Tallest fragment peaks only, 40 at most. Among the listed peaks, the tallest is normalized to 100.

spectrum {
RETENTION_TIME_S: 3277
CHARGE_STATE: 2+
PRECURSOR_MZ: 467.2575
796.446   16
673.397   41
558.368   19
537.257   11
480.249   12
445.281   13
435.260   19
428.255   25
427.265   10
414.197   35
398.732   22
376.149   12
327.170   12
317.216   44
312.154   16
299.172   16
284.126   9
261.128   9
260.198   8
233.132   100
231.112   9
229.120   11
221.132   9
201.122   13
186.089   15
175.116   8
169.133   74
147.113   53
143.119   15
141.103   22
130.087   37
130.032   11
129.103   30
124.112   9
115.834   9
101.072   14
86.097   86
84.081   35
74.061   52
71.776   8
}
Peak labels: y1 +K 147.113, y2 +I 260.198, y3 +G 317.216, y4 +Q 445.281, y5 +I 558.368, y6 +D 673.397, b2 +M(+15.99)I 261.128, b3 +D 376.149, y1-18 129.103, y1-17 130.087, y4-18 427.265, y4-17 428.255, a2 233.132, precursor-64^2 435.260, int. QG 186.089, int. ID 229.120, int. IQG 299.172, imm. K-17 84.081, imm. L/I 86.097, imm. Q 101.072
Best match: M(+15.99)IDIQGIK
Confidence: 99%
Share of listed intensity explained: 62%; Backbone bonds with an ion: 6 of 7; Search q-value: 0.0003; Source protein: 3-hydroxyacyl-[acyl-carrier-protein] dehydratase FabZ (fabZ, Q04M51); Protein positions: 1-8

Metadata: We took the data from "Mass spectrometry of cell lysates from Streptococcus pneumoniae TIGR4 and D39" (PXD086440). Species listed for the study: Streptococcus pneumoniae TIGR4 and Streptococcus pneumoniae D39. Filtered lysates separated on Superdex 75 SEC; fractions 4-5 concentrated (10 kDa cutoff), run on 12% SDS-PAGE, Coomassie-stained bands excised and trypsin-digested; LC-MS/MS on Q Exactive HF. Sample details: strain: D39; genotype: wild type; material: cell lysate; extract: size-exclusion fractions 4-5, >10 kDa, SDS-PAGE band. Proteins were digested with trypsin. Instrument and fragmentation method: Q Exactive HF, HCD.